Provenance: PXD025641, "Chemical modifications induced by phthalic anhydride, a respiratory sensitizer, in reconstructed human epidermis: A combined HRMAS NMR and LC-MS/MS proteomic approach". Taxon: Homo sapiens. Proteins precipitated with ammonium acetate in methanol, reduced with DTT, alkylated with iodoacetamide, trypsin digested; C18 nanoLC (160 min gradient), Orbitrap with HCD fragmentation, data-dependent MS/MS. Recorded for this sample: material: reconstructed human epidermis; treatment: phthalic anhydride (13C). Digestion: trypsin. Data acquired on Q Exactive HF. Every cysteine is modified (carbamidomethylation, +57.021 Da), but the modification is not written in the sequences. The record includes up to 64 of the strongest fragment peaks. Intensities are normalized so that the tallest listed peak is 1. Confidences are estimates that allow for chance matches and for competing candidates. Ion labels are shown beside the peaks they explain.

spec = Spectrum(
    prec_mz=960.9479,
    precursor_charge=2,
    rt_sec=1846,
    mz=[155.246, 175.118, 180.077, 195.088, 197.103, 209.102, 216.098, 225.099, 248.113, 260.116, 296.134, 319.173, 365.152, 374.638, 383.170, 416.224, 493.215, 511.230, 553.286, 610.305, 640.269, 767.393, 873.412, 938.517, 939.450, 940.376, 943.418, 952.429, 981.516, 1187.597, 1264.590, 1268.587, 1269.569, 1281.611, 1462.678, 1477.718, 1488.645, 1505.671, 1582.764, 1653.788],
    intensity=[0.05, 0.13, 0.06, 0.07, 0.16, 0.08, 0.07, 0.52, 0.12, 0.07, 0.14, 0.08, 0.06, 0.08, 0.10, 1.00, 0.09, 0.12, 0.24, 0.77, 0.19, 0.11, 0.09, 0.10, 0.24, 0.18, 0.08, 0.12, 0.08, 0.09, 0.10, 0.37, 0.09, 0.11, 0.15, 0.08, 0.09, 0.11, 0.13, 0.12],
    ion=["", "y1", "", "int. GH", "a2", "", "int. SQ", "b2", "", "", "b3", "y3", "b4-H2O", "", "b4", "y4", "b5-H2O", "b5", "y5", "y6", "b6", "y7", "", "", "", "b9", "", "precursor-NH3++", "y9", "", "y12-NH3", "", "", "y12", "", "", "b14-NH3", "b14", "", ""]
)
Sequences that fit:
1. HSASQEGQDTIR[+0.9840]GHPGSR, highly likely
Modified residues: citrullination on R12
Molecular formula: C76H121N29O30
Monoisotopic mass: 1919.8834 Da
Explained intensity: 70%
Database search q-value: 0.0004
Taxon: Homo sapiens
Measured neutral mass: 1919.881 Da